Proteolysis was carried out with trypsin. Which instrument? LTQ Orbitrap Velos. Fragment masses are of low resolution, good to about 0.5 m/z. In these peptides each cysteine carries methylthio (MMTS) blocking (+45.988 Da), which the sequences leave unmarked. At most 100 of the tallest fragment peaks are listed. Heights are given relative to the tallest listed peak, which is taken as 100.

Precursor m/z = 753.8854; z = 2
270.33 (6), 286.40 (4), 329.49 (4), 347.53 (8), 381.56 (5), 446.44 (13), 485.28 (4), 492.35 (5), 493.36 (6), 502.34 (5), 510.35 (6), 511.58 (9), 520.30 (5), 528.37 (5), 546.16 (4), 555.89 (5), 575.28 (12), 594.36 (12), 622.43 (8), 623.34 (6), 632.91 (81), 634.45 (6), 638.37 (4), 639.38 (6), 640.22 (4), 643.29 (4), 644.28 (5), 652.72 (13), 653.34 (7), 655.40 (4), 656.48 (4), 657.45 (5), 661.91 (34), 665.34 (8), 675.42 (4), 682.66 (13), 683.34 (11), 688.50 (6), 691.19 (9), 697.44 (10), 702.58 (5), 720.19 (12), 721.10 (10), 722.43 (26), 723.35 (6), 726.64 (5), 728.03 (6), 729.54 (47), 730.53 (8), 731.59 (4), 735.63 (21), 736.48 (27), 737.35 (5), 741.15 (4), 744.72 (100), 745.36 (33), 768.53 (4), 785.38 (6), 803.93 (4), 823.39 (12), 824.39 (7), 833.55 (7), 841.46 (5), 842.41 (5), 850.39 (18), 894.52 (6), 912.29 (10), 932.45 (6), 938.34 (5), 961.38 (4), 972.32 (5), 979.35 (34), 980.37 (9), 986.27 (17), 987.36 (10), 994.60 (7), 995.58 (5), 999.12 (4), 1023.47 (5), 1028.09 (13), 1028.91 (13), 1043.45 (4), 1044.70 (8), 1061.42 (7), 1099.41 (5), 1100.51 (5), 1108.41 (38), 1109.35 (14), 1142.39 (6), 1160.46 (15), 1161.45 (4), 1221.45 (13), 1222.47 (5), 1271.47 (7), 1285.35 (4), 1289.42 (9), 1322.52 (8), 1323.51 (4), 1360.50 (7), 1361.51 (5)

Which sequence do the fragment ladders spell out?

The uncharged mass of the precursor at m/z 753.8854 (2+) is 1505.756 Da.

From the C-terminus, the y series, with water plus one proton (19.018) as its origin:
y ion 446.44: +427.42 = an unresolved gap
y ion 575.28: +128.84 = E
y ion 722.43: +147.15 = F
y ion 850.39: +127.96 = K/Q
y ion 979.35: +128.96 = E
y ion 1108.41: +129.06 = E
y ion 1221.45: +113.04 = L/I
y ion 1322.52: +101.07 = T
Gap from the last y ion to MH+: 184.24 = a gap consistent with A + L/I, or P + S

b series (read from the N-terminus; start 1.007, a proton):
b ion 528.37: +527.36 = an unresolved gap
b ion 657.45: +129.08 = E
b ion 785.38: +127.93 = K/Q
b ion 932.45: +147.07 = F
b ion 1061.42: +128.97 = E
b ion 1160.46: +99.04 = V
b ion 1289.42: +128.96 = E
b ion 1360.50: +71.08 = A
The gap from the last b ion to the whole peptide (MH+, less water) is 128.25, which corresponds to K/Q

What the steps support is [184.24]TLEE(K/Q)FEVEA(K/Q); they leave the rest open. Mass does not tell L from I, so L stands for either.

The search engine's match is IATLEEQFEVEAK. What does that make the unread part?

The gap of 184.24 is IA, calculated 184.121.
Its calculated mass is 1505.761 Da, and the precursor gives 1505.756.

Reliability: 99%
Identified fragments: 446.44 y4+, 510.35 b5-H2O+, 528.37 b5+, 575.28 y5+, 639.38 b6-H2O+, 652.72 y11-H2O++, 657.45 b6+, 661.91 y11++, 697.44 y12++, 722.43 y6+, 723.35 y6+ iso1, 744.72 p-H2O++, 785.38 b7+, 850.39 y7+, 932.45 b8+, 961.38 y8-H2O+, 979.35 y8+, 980.37 y8+ iso1, 1043.45 b9-H2O+, 1061.42 b9+, 1108.41 y9+, 1109.35 y9+ iso1, 1160.46 b10+, 1161.45 b10+ iso1, 1221.45 y10+, 1222.47 y10+ iso1, 1271.47 b11-H2O+, 1289.42 b11+, 1322.52 y11+, 1323.51 y11+ iso1, 1360.50 b12+, 1361.51 b12+ iso1